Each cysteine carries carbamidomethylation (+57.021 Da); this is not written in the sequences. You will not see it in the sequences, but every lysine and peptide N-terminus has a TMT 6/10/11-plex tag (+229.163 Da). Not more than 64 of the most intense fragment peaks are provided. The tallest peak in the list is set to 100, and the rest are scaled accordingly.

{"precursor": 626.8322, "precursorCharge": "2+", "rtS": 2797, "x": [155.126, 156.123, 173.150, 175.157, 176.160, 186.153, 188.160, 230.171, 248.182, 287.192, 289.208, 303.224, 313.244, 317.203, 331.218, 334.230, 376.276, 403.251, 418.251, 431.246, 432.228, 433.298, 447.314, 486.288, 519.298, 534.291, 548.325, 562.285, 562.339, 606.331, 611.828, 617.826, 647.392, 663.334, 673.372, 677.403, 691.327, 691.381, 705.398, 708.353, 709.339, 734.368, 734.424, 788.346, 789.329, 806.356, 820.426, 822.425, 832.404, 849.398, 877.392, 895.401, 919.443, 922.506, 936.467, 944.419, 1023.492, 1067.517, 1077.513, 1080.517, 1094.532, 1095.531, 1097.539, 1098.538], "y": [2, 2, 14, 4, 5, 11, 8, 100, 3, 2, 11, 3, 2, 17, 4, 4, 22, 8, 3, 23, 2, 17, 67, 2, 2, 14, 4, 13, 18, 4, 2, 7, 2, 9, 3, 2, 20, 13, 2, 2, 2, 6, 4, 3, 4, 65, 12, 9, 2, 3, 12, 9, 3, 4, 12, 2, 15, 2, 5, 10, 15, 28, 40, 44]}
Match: SNMEDAK
Conf.: confident, 99%
Mods: only the fixed ones
Calculated monoisotopic mass: 1251.6535 Da
Share of listed intensity explained: 60%
Backbone bonds with an ion: 6 of 6
From protein: Nuclear localization sequence-binding protein (NSR1, P27476)
Species: Saccharomyces cerevisiae
Observed mass: 1251.650 Da
Termini: one end was not made by the enzyme
Explained peaks:
mz,ion
376.276,y1
447.314,y2
562.339,y3
691.381,y4
822.425,y5
936.467,y6
317.203,b1
431.246,b2
562.285,b3
691.327,b4
806.356,b5
877.392,b6
673.372,y4-H2O
919.443,y6-NH3
788.346,b5-H2O
789.329,b5-NH3
289.208,a1
403.251,a2
534.291,a3
663.334,a4
849.398,a6
617.826,parent-H2O(2+)
230.171,tag ion

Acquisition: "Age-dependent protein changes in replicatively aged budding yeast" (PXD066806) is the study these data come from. The sample was taken from Saccharomyces cerevisiae. Enzyme: trypsin. Recorded on Q Exactive.